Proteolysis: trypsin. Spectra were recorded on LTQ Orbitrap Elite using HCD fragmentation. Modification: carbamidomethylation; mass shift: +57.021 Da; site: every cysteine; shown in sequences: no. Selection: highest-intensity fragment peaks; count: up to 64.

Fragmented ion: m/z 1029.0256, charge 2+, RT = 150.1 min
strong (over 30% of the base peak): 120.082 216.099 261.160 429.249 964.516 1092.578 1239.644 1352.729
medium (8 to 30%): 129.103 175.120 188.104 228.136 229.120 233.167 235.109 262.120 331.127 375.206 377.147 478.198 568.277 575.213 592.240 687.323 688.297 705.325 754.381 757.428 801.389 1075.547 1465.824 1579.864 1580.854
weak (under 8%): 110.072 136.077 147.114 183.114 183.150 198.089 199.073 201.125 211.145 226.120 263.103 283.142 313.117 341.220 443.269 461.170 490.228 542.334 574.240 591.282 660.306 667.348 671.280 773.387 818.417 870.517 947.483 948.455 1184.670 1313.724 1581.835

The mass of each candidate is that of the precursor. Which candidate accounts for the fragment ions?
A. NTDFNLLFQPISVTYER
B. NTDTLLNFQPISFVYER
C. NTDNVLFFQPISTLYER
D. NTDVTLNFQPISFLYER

A - NTDFNLLFQPISVTYER.

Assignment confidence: confident
Assigned peaks: y1 175.120, y4 568.277, y5 667.348, y6 754.381, y8 964.516, y9 1092.578, y10 1239.644, y11 1352.729, y12 1465.824, y13 1579.864, b2 216.099, b3 331.127, b4 478.198, b5 592.240, b6 705.325, b7 818.417, y8-NH3 947.483, y9-NH3 1075.547, b2-H2O 198.089, b2-NH3 199.073, b3-H2O 313.117, b4-NH3 461.170, b5-NH3 575.213, b6-NH3 688.297, b7-NH3 801.389, b8-NH3 948.455, a2 188.104, int(IS-H2O) 183.114, int(PI-CO) 183.150, int(IS) 201.125, int(PI) 211.145, int(QP) 226.120, int(NL) 228.136, int(LF-CO) 233.167, int(DF-CO) 235.109, int(LF) 261.160, int(FN) 262.120, int(DF) 263.103, int(NLL) 341.220, int(FNL) 375.206, int(DFN) 377.147, immonium F 120.082, immonium Y 136.077, y13 iso1 1580.854